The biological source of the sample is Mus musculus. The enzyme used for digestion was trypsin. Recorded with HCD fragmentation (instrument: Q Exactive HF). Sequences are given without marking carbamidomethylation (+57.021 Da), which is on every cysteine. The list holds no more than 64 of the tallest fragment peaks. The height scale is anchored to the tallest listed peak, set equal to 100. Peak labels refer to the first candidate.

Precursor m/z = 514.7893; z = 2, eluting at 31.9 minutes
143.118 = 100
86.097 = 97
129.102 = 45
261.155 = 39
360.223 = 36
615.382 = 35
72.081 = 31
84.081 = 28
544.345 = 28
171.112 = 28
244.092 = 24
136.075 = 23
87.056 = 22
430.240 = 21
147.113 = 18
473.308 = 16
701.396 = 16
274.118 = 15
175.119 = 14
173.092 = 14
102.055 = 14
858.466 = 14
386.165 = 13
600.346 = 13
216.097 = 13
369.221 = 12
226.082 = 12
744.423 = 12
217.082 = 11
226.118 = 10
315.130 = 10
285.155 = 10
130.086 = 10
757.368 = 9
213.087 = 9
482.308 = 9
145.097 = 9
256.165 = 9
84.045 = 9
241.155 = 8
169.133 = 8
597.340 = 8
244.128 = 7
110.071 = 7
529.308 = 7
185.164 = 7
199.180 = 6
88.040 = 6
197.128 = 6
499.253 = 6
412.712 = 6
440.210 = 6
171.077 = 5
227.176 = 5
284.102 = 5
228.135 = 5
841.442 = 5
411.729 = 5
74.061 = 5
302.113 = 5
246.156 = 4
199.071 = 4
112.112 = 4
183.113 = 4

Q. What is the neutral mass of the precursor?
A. It is 1027.564 Da, since (m/z − 1.00728) × 2 gives that value.

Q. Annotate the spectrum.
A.
147.11  y1
261.16  y2
360.22  y3
473.31  y4
544.35  y5
615.38  y6
744.42  y7
858.47  y8
171.11  b2
285.16  b3
129.10  y1-18
130.09  y1-17
244.13  y2-17
841.44  y8-17
143.12  a2
216.10  internal NE-28
226.08  internal NE-18
228.14  internal LN
244.09  internal NE
256.17  internal AAI
315.13  internal NEA
386.17  internal NEAA
72.08  imm. V
84.05  imm. E-18
84.08  imm. K-17
86.10  imm. L/I
87.06  imm. N
102.06  imm. E

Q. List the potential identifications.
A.
1. GLNEAAIVNK | near certain
Probably mixed in: TDLTAVPASR, 2+, precursor 515.78. Ions: y1 175.12, b2 217.08, y4 430.24, y5 529.31, y6 600.35, y7 701.40